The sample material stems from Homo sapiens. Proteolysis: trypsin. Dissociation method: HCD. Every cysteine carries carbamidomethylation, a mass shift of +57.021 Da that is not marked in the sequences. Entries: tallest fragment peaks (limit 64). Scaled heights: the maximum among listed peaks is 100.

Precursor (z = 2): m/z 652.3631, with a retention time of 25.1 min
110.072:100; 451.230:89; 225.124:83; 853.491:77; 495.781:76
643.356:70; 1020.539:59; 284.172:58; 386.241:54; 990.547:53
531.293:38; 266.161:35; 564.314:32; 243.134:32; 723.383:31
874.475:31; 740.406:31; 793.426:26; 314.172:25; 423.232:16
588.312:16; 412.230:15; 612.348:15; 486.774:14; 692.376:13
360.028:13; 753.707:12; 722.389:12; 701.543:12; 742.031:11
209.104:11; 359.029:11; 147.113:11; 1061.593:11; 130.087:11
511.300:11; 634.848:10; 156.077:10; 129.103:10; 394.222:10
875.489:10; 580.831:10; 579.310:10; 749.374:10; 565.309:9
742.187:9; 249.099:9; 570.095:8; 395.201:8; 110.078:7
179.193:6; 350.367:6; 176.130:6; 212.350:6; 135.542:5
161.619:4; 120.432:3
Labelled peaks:
147.113 → y1+
284.172 → y2+
412.230 → y3+
511.300 → y4+
612.348 → y5+
740.406 → y6+
853.491 → y7+
990.547 → y8+
495.781 → y8++
1061.593 → y9+
531.293 → y9++
580.831 → y10++
243.134 → b2+
314.172 → b3+
451.230 → b4+
564.314 → b5+
692.376 → b6+
793.426 → b7+
1020.539 → b9+
579.310 → b10++
129.103 → y1-H2O+
130.087 → y1-NH3+
266.161 → y2-H2O+
394.222 → y3-H2O+
395.201 → y3-NH3+
722.389 → y6-H2O+
723.383 → y6-NH3+
486.774 → y8-H2O++
225.124 → b2-H2O+
874.475 → b8-H2O+
643.356 → precursor-H2O++
209.104 → internal-AH
110.072 → imm(H)
ID: [Acetyl]-TVAHLQTVQHK 90%
Observed mass: 1302.712 Da